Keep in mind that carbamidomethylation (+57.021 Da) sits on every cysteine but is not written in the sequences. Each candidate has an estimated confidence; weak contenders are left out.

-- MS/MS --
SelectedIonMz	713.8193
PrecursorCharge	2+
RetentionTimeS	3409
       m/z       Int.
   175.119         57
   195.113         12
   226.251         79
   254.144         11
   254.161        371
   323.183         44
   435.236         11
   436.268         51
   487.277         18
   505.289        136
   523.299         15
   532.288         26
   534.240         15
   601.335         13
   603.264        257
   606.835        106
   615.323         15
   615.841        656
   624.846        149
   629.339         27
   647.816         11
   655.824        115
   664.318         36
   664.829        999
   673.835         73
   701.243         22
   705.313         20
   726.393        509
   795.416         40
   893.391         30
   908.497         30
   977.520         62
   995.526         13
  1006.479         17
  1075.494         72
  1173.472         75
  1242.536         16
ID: RPS[Phospho]LS[Phospho]PPPPYR
ID confidence: 0.98
Formula: C58H93N17O21P2 | Intensity explained: 63% | Backbone bonds with an ion: 8 of 10 | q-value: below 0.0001 | Measured neutral mass: 1425.624 Da | Residues the ladder does not order: R1-P2, P9-Y10
Peak annotations: 664.829 precursor-H3PO4++ | 726.393 y6+ | 254.161 b2+ | 603.264 b5-H3PO4+ | 1173.472 y9+ | 1075.494 y9-H3PO4+ | 175.119 y1+ | 436.268 b4-H3PO4+ | 323.183 b3-H3PO4+ | 795.416 y7-H3PO4+ | 893.391 y7+ | 908.497 y8-H3PO4+ | 629.339 y5+ | 532.288 y4+ | 701.243 b5+ | 1006.479 y8+ | 534.240 b4+ | 195.113 int. PP | 435.236 y3+

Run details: The specimen is from Arabidopsis thaliana. Phosphopeptides enriched by HAMMOC (hydroxy acid-modified metal oxide chromatography); label-free quantification by data-dependent acquisition on a Q Exactive. Sample details: strain: Col-0; genotype: wild type; material: root; treatment: abscisic acid (ABA); dose: 50 µM; time: 0 min; extract: phosphopeptide enrichment (HAMMOC). Proteins were digested with trypsin. Acquisition: HCD on Q Exactive.